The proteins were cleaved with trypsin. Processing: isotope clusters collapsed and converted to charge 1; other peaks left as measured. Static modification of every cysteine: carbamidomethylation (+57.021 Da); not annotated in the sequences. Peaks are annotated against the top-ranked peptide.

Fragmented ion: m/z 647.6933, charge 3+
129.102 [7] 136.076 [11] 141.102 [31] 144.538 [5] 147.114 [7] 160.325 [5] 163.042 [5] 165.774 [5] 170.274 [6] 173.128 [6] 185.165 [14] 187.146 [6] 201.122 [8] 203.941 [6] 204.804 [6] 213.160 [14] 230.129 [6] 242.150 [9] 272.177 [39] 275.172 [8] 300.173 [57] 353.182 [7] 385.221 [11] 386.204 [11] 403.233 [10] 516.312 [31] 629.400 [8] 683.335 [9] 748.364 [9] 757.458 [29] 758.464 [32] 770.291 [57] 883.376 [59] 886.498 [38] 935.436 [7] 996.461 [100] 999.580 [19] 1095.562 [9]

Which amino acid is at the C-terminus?
K (lysine).

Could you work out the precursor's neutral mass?
1940.058 Da, the result of (m/z minus 1.00728) times 3.

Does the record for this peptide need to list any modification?
No, there is none to report.

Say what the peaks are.
* 886.498 = y8
* 516.312 = y4
* 757.458 = y7
* 999.580 = y9
* 185.165 = a2
* 213.160 = b2
* 386.204 = y3-17
* 385.221 = y3-18
* 403.233 = y3
* 683.335 = b7-18
* 242.150 = internal-GAL
* 275.172 = y2
* 629.400 = y5
* 129.102 = y1-18
* 147.114 = y1

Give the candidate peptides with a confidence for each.
IVQDASSLQLEGALLQQK [confident]

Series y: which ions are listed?
y1, y2, y3, y4, y5, y7, y8 and y9.

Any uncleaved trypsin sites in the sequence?
No, none.

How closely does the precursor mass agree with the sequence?
By calculation the m/z is 647.6932, which means an error of +0.1 ppm.